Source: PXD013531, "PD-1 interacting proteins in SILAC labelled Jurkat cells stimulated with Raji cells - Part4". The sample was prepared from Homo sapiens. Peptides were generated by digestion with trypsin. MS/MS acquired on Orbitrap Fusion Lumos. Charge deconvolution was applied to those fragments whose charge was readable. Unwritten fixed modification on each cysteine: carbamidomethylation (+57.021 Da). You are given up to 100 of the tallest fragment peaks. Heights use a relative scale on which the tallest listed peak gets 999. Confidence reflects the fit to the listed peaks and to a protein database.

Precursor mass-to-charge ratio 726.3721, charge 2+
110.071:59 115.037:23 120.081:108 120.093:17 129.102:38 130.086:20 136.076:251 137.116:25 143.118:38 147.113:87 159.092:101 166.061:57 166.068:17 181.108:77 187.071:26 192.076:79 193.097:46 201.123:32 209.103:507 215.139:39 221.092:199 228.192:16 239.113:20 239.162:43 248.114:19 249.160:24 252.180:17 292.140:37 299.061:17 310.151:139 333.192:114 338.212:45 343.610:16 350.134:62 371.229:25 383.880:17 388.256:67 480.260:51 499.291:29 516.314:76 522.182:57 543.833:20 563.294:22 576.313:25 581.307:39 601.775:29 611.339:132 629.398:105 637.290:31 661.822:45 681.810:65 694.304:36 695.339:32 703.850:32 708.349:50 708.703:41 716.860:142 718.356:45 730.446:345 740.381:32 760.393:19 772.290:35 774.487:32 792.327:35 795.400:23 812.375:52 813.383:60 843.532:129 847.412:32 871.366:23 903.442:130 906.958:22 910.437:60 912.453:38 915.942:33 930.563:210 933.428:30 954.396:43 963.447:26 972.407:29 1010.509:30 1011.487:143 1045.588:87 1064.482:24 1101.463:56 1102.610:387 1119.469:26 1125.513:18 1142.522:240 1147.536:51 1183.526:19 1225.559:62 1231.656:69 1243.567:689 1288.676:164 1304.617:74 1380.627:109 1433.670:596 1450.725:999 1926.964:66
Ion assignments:
- y1+, 147.113
- y3+, 388.256
- y4+, 516.314
- y5+, 629.398
- y6+, 730.446
- y7+, 843.532
- y8+, 930.563
- y9+, 1045.588
- y10+, 1102.610
- y11+, 1231.656
- y12+, 1288.676
- b2+, 221.092
- b3+, 350.134
- b5+, 522.182
- b10+, 1064.482
- y1-H2O+, 129.102
- y1-NH3+, 130.086
- y3-NH3+, 371.229
- y4-NH3+, 499.291
- a2+, 193.097
- imm(Y), 136.076
Best hit: YGEGDSLTLQQLK - very strong, 99%
Elemental formula: C63H102N16O23; From protein: Metal cation symporter ZIP14 (SLC39A14, Q15043); Location: 51-63; Organism: Homo sapiens; Order taken from the database: Q11-L12